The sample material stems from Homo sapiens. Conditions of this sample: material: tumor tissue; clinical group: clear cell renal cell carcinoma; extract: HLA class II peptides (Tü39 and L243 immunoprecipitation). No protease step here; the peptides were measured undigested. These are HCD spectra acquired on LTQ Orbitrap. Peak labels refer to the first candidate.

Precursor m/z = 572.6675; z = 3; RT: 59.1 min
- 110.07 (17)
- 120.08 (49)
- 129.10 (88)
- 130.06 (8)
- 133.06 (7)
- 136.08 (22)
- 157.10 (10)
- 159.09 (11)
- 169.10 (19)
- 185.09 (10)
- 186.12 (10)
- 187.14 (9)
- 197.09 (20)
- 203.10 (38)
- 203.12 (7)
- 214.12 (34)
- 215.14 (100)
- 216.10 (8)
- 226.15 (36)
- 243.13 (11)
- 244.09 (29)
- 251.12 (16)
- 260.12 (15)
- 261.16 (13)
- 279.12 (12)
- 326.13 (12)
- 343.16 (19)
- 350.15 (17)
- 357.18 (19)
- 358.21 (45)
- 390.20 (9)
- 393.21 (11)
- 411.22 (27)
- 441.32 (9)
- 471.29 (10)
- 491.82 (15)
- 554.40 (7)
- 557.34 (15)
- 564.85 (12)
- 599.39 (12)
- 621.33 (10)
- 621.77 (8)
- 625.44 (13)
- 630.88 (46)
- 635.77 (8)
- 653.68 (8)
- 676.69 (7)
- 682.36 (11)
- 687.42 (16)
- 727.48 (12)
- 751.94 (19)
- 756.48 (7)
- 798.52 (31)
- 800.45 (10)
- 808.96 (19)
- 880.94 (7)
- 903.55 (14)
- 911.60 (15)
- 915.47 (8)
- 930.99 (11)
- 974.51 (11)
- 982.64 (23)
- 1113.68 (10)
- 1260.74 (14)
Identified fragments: 133.06 is y1 +N; 261.16 is y2 +K; 358.21 is y3 +P; 471.29 is y4 +L; 599.39 is y5 +K; 727.48 is y6 +K; 798.52 is y7 +A; 911.60 is y8 +I; 982.64 is y9 +A; 491.82 is y9²⁺; 1113.68 is y10 +M; 557.34 is y10²⁺; 1260.74 is y11 +F; 630.88 is y11²⁺; 687.42 is y12²⁺ +I; 751.94 is y13²⁺ +E; 808.96 is y14²⁺ +N; 214.12 is b2 +VN; 343.16 is b3 +E; 800.45 is y14-NH3²⁺; 197.09 is b2-NH3; 326.13 is b3-NH3; 186.12 is a2; 215.14 is internal EI-CO; 216.10 is internal NE-CO; 226.15 is internal PK; 243.13 is internal EI; 244.09 is internal NE; 251.12 is internal FM-CO; 279.12 is internal FM; 350.15 is internal FMA; 357.18 is internal NEI; 390.20 is internal EIF; 441.32 is internal IAKK; 120.08 is F immonium
Best hit: VNEIFMAIAKKLPKN (99%)
Mods: none
Theoretical neutral mass: 1714.9804 Da
Mass error: +0.2 ppm
Explained intensity: 63%
Bonds covered: 14 of 14